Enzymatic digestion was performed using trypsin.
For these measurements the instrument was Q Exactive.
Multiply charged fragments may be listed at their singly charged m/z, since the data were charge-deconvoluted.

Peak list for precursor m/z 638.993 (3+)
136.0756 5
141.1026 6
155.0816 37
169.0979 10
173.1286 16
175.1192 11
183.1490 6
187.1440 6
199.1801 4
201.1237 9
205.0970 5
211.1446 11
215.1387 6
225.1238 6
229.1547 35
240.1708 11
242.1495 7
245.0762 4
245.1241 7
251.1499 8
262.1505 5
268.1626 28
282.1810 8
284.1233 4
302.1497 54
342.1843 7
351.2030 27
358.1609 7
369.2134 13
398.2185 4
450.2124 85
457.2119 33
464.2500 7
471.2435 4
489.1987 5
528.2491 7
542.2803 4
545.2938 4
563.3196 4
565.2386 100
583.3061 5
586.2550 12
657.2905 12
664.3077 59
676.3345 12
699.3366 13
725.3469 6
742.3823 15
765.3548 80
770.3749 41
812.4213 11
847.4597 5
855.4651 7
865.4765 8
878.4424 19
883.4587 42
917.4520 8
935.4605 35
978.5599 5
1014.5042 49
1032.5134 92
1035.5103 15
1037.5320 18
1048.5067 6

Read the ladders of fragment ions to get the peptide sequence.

The neutral mass calculated from the precursor m/z 638.993 and charge 3+ is 1913.957 Da.

We read the y series from the C-terminus, starting from water plus a proton (19.018):
y1 175.1192: +156.1014 = R
y2 262.1505: +87.0313 = S
y4 450.2124: +188.0619 = a gap, perhaps G + M, or S + T
y5 565.2386: +115.0262 = D
y6 664.3077: +99.0691 = V
y7 765.3548: +101.0471 = T
y8 878.4424: +113.0876 = L/I
y9 935.4605: +57.0181 = G
y10 1032.5134: +97.0529 = P
Last y -> MH+ (whole peptide): 882.45 = an unassigned stretch

b-ion ladder, read starting at the N-terminus, from a single proton (1.007):
b2 169.0979: +168.0906 = a gap, perhaps A + P
b3 282.1810: +113.0831 = L/I
b5 528.2491: +246.0681 = a gap, perhaps D + M
b6 657.2905: +129.0414 = E
b7 770.3749: +113.0844 = L/I
b8 883.4587: +113.0838 = L/I
b10 1037.5320: +154.0733 = a gap, perhaps G + P

The steps fix [168.0906 Da]L[246.0681 Da]ELLPGLTVD[188.0619 Da]SR, where a mass stands for residues that they leave open. L = Leu or Ile.

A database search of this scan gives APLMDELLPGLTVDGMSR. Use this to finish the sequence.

AP accounts for the 168.0906 gap (calc. 168.090).
MD accounts for the 246.0681 gap (calc. 246.067).
GM accounts for the 188.0619 gap (calc. 188.062).
Its calculated mass is 1913.959 Da, and the precursor gives 1913.957.

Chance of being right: 0.99
Marked peaks:
* 141.1026 = a2
* 155.0816 = internal-PG
* 169.0979 = b2
* 173.1286 = internal-TV-CO
* 175.1192 = y1
* 183.1490 = internal-PL-CO
* 187.1440 = internal-LT-CO
* 201.1237 = internal-TV
* 211.1446 = internal-PL
* 215.1387 = internal-LT
* 245.0762 = internal-DE
* 245.1241 = y2-NH3
* 262.1505 = y2
* 282.1810 = b3
* 342.1843 = internal-PLM
* 358.1609 = internal-DEL
* 369.2134 = internal-PGLT
* 450.2124 = y4
* 457.2119 = internal-PLMD
* 471.2435 = internal-DELL
* 489.1987 = internal-LMDE
* 528.2491 = b5
* 565.2386 = y5
* 583.3061 = internal-PGLTVD
* 586.2550 = internal-PLMDE
* 657.2905 = b6
* 664.3077 = y6
* 699.3366 = internal-PLMDEL
* 742.3823 = a7
* 765.3548 = y7
* 770.3749 = b7
* 855.4651 = a8
* 878.4424 = y8
* 883.4587 = b8
* 917.4520 = y9-H2O
* 935.4605 = y9
* 1014.5042 = y10-H2O
* 1032.5134 = y10
* 1037.5320 = b10